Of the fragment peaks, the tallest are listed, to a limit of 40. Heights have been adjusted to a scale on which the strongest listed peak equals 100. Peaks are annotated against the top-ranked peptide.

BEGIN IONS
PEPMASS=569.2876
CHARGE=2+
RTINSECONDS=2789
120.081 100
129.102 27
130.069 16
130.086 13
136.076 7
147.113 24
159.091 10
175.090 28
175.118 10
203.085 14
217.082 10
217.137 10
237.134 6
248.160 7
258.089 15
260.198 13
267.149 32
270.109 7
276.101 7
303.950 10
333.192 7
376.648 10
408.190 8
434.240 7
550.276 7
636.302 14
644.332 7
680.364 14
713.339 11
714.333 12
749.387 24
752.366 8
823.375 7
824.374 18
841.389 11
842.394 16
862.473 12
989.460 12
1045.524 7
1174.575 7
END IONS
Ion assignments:
147.113 y1 +K
248.160 y2 +T
408.190 y3 +C[+57.0215]
636.302 y5 +DI
749.387 y6 +L
862.473 y7 +I
276.101 b3 +GSM
129.102 y1-H2O
130.086 y1-NH3
258.089 b3-H2O
Match: GSMILDIC[+57.0215]TK (confidence 99%)
Modifications: carbamidomethylation on C8
Calculated mass: 1136.5570 Da
Error: +3.2 ppm
Intensity explained: 26%
Bonds covered: 6 of 9
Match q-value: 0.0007
Organism: Bos taurus
Order not shown by the fragments: G1-M3, D6-I7

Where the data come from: This one is from Homo sapiens. The digest was prepared with trypsin. Data were collected with HCD fragmentation on Q Exactive HF.